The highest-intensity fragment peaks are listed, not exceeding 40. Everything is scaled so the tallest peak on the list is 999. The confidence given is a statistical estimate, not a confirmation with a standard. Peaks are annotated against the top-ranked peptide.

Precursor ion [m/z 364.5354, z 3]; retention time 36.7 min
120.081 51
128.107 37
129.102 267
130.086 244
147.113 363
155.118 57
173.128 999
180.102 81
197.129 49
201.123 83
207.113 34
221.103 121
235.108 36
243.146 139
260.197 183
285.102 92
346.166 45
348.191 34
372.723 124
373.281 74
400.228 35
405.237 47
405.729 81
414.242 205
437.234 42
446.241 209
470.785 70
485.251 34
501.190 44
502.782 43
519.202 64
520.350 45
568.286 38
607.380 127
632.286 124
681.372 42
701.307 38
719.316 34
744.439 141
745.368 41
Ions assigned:
ion	m/z
y1 +K	147.113
y2 +L	260.197
y3 +I	373.281
y4 +F	520.350
y5 +S	607.380
y6 +H	744.439
y6²⁺	372.723
y7²⁺ +M[+15.9949]	446.241
y8²⁺ +L	502.782
b2 +SL	201.123
b6	719.316
y1-H2O	129.102
y1-NH3	130.086
y7-CH4SO²⁺	414.242
y7-H2O²⁺	437.234
y8-CH4SO²⁺	470.785
b6-H2O	701.307
a2	173.128
int. SF-CO	207.113
int. SF	235.108
int. M[+15.9949]H	285.102
int. SFI	348.191
int. HSFI	485.251
int. M[+15.9949]HSF	519.202
immonium F	120.081
Top candidate: SLM[+15.9949]HSFILK (prob. 0.99)
PTMs: oxidation on M3
Molecular formula: C50H82N12O13S
Calculated monoisotopic mass: 1090.5845 Da
Precursor mass error: -0.1 ppm
Intensity explained: 79%
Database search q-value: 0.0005
From protein: Dynein light chain roadblock-type 1 (DYNLRB1, Q9NP97)
Protein's organism: Homo sapiens
Order not shown by the fragments: none

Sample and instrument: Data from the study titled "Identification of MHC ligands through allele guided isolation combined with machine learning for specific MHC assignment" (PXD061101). The analysed material came from Homo sapiens. Prep note: protease digestion skipped. Note that the data were acquired on Q Exactive with HCD fragmentation.